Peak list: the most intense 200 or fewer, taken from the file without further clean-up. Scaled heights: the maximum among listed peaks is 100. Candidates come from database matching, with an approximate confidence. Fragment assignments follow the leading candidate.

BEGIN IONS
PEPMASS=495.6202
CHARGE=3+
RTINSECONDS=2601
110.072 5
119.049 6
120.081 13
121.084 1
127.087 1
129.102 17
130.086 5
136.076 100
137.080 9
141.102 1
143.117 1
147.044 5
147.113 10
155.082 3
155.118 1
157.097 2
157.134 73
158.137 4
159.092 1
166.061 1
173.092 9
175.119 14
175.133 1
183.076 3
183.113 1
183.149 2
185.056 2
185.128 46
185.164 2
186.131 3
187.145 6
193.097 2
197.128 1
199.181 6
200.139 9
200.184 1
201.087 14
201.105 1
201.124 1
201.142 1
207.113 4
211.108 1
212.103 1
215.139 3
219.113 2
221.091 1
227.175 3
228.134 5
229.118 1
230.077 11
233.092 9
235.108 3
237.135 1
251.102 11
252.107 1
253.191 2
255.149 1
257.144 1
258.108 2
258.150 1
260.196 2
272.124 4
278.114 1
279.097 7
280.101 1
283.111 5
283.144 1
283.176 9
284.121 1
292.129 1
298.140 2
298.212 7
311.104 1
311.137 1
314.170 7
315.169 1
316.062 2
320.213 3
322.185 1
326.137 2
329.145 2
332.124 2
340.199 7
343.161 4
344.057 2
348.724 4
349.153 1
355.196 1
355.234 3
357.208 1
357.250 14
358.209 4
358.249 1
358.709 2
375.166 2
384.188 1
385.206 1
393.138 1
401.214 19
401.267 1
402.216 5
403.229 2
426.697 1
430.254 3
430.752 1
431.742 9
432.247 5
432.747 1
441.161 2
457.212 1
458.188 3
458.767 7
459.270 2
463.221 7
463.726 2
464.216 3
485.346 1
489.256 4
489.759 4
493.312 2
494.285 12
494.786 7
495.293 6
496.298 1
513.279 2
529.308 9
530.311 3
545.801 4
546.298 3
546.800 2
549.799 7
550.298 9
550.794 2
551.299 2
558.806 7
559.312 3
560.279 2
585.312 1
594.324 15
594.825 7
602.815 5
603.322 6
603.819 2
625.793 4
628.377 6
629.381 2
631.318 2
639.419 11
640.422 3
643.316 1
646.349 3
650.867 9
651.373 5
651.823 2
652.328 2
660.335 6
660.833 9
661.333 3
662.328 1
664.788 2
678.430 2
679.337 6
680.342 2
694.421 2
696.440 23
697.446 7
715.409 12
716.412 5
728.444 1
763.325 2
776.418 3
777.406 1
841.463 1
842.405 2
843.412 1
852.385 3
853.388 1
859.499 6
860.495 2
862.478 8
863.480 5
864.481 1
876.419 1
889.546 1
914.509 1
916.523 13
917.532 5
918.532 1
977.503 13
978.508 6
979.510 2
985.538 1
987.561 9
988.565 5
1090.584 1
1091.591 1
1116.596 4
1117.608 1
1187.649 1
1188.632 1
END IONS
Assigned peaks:
ion	m/z
y1	147.113
y2	260.196
y3	357.250
y4	485.346
y6	639.419
y6²⁺	320.213
y7	696.440
y7²⁺	348.724
y8	859.499
y8²⁺	430.254
y9	916.523
y9²⁺	458.767
y10	987.561
y11	1116.596
y11²⁺	558.806
y12	1187.649
y12²⁺	594.324
y13²⁺	650.867
b2	185.128
b3	298.212
y1-H2O	129.102
y1-NH3	130.086
y11-H2O²⁺	549.799
y11-NH3²⁺	550.298
a2	157.134
internal GP-CO	127.087
internal GP	155.082
internal AE-CO	173.092
internal AE-H2O	183.076
internal GY-CO	193.097
internal LL-CO	199.181
internal AE	201.087
internal GPG	212.103
internal GY	221.091
internal LL	227.175
internal EAG	258.108
internal AEA	272.124
internal GYG	278.114
internal PGK	283.176
internal AGY	292.129
internal LAE	314.170
internal AEAG	329.145
internal GPGK	340.199
internal AGYG	349.153
internal GYGP	375.166
internal LAEA	385.206
internal PGKPL	493.312
immonium Y	136.076
immonium Y isotope	137.080
a2 isotope	158.137
b2 isotope	186.131
internal LL-CO isotope	200.184
y3 isotope	358.249
y8²⁺ isotope	430.752
y9²⁺ isotope	459.270
y11-NH3²⁺ isotope	550.794
y11-NH3²⁺ 2nd isotope	551.299
y11²⁺ isotope	559.312
y12²⁺ isotope	594.825
y6 isotope	640.422
y13²⁺ isotope	651.373
y7 isotope	697.446
y8 isotope	860.495
y9 isotope	917.532
y9 2nd isotope	918.532
y10 isotope	988.565
y11 isotope	1117.608
First choice: ALLAEAGYGPGKPLK (0.99)
Chemical formula: C69H113N17O19 | Monoisotopic mass: 1483.8399 Da | Precursor mass error: -0.7 ppm | Bond coverage: 12 of 14 | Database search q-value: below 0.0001 | Measured neutral mass: 1483.839 Da
Apparently also in the isolation window: YDNLDFSVKPER/3 at m/z 494.91, with y1 175.119, b2 279.097, b3 393.138, y3 401.214, y4 529.308, y5 628.377, y6 715.409, y7 862.478, y8 977.503, y9 1090.584

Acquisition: The sample was sourced from Paracoccus denitrificans SD1. Experimental condition: material: cells. Proteins were proteolysed with trypsin. Instrument = Orbitrap Exploris 480; fragmentation = HCD.